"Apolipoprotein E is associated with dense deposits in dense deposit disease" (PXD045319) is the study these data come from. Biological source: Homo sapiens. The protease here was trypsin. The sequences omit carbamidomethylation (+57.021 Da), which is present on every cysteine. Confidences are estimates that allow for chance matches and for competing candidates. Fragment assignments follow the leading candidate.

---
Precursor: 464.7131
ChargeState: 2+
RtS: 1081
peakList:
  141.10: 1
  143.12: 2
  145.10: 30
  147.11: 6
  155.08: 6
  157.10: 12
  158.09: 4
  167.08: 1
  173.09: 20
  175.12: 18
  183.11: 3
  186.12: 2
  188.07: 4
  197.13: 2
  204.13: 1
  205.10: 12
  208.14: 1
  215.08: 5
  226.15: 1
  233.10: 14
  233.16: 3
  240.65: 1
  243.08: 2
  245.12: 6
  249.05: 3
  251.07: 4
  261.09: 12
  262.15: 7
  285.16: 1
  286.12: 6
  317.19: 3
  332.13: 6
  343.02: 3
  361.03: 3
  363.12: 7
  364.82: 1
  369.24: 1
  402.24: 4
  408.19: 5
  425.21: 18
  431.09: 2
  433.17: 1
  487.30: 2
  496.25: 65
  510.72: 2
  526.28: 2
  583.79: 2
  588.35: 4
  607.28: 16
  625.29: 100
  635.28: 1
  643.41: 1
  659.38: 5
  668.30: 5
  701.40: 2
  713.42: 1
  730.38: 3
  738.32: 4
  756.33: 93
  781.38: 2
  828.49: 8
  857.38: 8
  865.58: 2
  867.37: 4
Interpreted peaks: 175.12 -> y1 +R, 262.15 -> y2 +S, 425.21 -> y3 +Y, 496.25 -> y4 +A, 625.29 -> y5 +E, 756.33 -> y6 +M, 857.38 -> y7 +T, 173.09 -> b2 +AT, 433.17 -> b4 +ME, 158.09 -> y1-NH3, 245.12 -> y2-NH3, 408.19 -> y3-NH3, 607.28 -> y5-H2O, 738.32 -> y6-H2O, 155.08 -> b2-H2O, 286.12 -> b3-H2O, 145.10 -> a2, 205.10 -> int(TM-CO), 215.08 -> int(TM-H2O), 233.10 -> int(TM), 243.08 -> int(ME-H2O), 261.09 -> int(ME), 332.13 -> int(MEA)
Putative peptide: ATMEAYSR (secure)
Modified residues: none
Precursor mass error: -0.4 ppm
Matched intensity: 80%
Backbone bonds with an ion: 7 of 7
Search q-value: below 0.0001
Protein's organism: Homo sapiens
Neutral mass: 927.412 Da
Residues whose order the peaks leave open: none